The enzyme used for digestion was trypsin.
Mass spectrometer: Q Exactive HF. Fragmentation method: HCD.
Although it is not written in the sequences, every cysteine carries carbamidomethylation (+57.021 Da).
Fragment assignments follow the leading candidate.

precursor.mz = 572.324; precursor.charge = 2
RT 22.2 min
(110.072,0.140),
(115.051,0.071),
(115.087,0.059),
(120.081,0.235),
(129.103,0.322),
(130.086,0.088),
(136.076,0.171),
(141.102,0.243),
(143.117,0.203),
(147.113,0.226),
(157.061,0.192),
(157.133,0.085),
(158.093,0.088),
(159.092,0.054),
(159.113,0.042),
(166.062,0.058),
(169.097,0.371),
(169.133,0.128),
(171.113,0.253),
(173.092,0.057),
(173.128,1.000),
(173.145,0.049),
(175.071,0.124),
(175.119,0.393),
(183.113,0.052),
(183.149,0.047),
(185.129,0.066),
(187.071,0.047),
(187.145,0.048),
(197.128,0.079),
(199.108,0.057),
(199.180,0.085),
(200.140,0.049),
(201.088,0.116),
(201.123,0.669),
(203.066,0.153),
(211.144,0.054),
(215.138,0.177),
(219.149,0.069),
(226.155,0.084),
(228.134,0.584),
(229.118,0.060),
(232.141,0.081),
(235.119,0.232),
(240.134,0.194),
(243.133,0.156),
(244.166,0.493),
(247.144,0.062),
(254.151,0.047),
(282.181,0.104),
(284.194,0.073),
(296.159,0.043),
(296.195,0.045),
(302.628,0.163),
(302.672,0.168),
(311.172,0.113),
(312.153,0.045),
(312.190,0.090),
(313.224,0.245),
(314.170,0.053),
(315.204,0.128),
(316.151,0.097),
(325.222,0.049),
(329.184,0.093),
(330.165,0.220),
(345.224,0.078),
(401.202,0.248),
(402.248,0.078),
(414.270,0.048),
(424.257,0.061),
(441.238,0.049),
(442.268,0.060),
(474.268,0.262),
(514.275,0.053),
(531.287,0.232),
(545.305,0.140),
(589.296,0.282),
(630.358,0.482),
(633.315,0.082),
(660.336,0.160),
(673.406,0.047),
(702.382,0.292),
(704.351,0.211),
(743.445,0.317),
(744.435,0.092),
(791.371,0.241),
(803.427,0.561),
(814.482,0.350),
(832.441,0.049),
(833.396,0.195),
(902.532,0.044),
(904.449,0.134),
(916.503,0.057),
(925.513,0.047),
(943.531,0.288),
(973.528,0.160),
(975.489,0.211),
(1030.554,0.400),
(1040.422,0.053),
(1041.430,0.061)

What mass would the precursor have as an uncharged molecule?
It is 1142.633 Da, since (m/z − 1.00728) × 2 gives that value.

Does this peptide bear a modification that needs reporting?
No, none.

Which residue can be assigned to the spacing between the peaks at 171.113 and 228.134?
Here the gap is 57.021, a match for glycine (G) with its residue mass of 57.021.

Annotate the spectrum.
143.117 a2, 158.093 y1-NH3, 171.113 b2, 175.119 y1, 200.140 a3, 228.134 b3, 232.141 y2, 329.184 internal GGLT, 330.165 internal TLD, 345.224 y3, 414.270 a5, 424.257 b5-H2O, 442.268 b5, 474.268 y4, 589.296 y5, 702.382 y6, 803.427 y7, 916.503 y8, 973.528 y9, 1030.554 y10

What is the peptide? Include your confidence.
* IGGLTLDELGR, probability 0.99

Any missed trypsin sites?
No.

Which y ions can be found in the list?
y1, y2, y3, y4, y5, y6, y7, y8, y9 and y10.